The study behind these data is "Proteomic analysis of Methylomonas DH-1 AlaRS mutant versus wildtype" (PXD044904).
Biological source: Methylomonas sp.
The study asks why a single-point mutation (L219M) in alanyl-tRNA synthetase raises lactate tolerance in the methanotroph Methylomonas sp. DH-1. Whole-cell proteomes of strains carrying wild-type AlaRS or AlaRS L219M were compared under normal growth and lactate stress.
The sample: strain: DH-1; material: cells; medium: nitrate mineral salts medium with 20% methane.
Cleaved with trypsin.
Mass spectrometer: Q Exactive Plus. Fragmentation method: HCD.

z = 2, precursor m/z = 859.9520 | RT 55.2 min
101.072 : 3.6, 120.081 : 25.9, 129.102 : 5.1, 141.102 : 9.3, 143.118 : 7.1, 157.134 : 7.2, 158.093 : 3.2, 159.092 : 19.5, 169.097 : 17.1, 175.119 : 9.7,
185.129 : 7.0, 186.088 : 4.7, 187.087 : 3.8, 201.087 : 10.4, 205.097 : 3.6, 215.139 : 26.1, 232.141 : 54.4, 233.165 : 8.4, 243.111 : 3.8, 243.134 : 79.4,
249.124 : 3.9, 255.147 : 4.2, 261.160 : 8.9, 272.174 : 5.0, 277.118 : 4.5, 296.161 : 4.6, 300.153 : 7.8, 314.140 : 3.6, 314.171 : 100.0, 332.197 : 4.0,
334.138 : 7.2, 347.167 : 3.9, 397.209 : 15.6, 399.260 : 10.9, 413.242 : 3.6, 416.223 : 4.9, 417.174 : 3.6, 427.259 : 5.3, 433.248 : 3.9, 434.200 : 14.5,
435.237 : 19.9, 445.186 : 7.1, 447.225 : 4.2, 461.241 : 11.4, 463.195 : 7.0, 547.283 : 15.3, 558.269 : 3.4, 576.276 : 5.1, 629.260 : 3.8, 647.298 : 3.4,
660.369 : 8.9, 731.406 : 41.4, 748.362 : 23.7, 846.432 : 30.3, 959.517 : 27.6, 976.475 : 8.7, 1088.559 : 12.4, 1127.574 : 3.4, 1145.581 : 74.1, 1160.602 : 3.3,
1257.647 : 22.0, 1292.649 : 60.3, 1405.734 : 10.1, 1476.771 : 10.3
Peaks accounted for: 175.119 = y1 +R | 232.141 = y2 +G | 347.167 = y3 +D | 434.200 = y4 +S | 547.283 = y5 +L | 660.369 = y6 +L | 731.406 = y7 +A | 846.432 = y8 +D | 959.517 = y9 +I | 1088.559 = y10 +E | 1145.581 = y11 +G | 1292.649 = y12 +F | 1405.734 = y13 +L | 1476.771 = y14 +A | 243.134 = b2 +IE | 314.171 = b3 +A | 427.259 = b4 +L | 158.093 = y1-NH3 | 417.174 = y4-NH3 | 1127.574 = y11-H2O | 296.161 = b3-H2O | 215.139 = a2 | 399.260 = a4 | 157.134 = AL-CO internal | 185.129 = AL internal | 201.087 = EA internal | 205.097 = FG internal | 233.165 = LF-CO internal | 261.160 = LF internal | 300.153 = GEI internal | 332.197 = ALF internal | 334.138 = FGE internal | 413.242 = IDAL internal | 447.225 = LFGE internal | 461.241 = EALF internal | 120.081 = immonium F
Possible peptides: {"IEALFGEIDALLSDGR": "99%"}
PTMs: none
Calculated mass: 1717.8887 Da
Explained intensity: 76%
Backbone bonds with an ion: 14 of 15
Precursor neutral mass: 1717.889 Da
Order not shown by the fragments: I1-E2